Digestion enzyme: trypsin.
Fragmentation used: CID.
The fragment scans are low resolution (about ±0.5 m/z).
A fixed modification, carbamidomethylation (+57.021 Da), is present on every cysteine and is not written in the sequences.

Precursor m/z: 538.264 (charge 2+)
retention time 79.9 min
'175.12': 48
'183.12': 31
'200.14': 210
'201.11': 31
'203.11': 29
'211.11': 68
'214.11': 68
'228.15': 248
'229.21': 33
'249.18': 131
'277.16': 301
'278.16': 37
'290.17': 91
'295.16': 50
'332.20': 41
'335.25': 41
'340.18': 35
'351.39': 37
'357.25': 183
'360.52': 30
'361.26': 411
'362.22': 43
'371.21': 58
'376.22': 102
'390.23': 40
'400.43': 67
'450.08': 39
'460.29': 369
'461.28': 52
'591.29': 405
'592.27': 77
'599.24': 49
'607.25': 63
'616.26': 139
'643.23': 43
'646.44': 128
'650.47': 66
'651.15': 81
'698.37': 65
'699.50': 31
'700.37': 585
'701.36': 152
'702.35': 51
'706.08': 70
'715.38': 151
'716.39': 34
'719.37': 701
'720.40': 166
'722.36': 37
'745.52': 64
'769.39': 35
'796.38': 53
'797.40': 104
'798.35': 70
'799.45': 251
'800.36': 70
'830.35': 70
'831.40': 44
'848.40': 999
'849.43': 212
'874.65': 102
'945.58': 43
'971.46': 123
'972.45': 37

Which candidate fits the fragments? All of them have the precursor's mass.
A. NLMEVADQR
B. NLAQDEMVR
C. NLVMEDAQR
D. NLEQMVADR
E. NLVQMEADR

NLEQMVADR, option D. Matched b and y ion counts: 3 for A, 3 for B, 4 for C, 12 for D and 6 for E.

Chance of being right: 0.99
Assigned peaks:
m/z 175.12: y1 +R
m/z 290.17: y2 +D
m/z 361.26: y3 +A
m/z 460.29: y4 +V
m/z 591.29: y5 +M
m/z 719.37: y6 +Q
m/z 848.40: y7 +E
m/z 228.15: b2 +NL
m/z 357.25: b3 +E
m/z 616.26: b5 +QM
m/z 715.38: b6 +V
m/z 830.35: y7-18
m/z 211.11: b2-17
m/z 340.18: b3-17
m/z 599.24: b5-17
m/z 698.37: b6-17
m/z 769.39: b7-17
m/z 200.14: a2
m/z 362.22: y3 13C
m/z 461.28: y4 13C
m/z 592.27: y5 13C
m/z 699.50: b6-17 13C
m/z 716.39: b6 13C
m/z 720.40: y6 13C
m/z 849.43: y7 13C